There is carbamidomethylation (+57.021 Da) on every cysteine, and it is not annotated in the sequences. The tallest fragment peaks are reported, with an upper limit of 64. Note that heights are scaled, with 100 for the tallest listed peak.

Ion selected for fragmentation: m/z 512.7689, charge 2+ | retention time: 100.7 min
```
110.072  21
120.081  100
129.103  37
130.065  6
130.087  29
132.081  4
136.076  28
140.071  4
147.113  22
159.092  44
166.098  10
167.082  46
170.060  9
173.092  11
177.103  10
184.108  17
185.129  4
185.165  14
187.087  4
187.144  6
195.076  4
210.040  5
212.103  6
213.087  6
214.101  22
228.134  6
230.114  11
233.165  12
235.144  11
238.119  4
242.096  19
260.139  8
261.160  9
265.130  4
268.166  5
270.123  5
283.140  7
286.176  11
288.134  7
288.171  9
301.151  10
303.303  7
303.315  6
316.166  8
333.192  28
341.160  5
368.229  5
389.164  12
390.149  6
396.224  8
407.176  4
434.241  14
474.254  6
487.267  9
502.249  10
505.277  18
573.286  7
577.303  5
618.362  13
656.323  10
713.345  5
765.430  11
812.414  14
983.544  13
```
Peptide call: QMFLATWK
Certainty: 0.99
Formula: C49H73N11O11S | Backbone bonds with an ion: 6 of 7 | Observed mass: 1023.523 Da
Assignments: 120.081 [imm F]; 129.103 [y1-H2O]; 130.087 [y1-NH3]; 147.113 [y1]; 159.092 [imm W]; 173.092 [int(AT)]; 185.129 [int(LA)]; 233.165 [int(FL-CO)]; 242.096 [b2-H2O]; 260.139 [int(TW-CO)]; 261.160 [int(FL)]; 268.166 [int(LAT-H2O)]; 270.123 [int(TW-H2O)]; 286.176 [int(LAT)]; 288.134 [int(TW)]; 316.166 [y2-NH3]; 333.192 [y2]; 389.164 [b3-H2O]; 390.149 [b3-NH3]; 407.176 [b3]; 434.241 [y3]; 487.267 [y4-H2O]; 502.249 [b4-H2O]; 505.277 [y4]; 573.286 [b5-H2O]; 618.362 [y5]; 765.430 [y6]

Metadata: Origin (species): Mus musculus. Experimental condition: strain: C57BL/6J; material: isolated lung alveolar type 2 cells; genotype: Sftpc I73T knock-in with Emc3 deletion in AT2 cells (I73T/CreERT;Emc3 flox/flox). Proteolysis: trypsin. How were the spectra acquired? On Q Exactive HF, using HCD.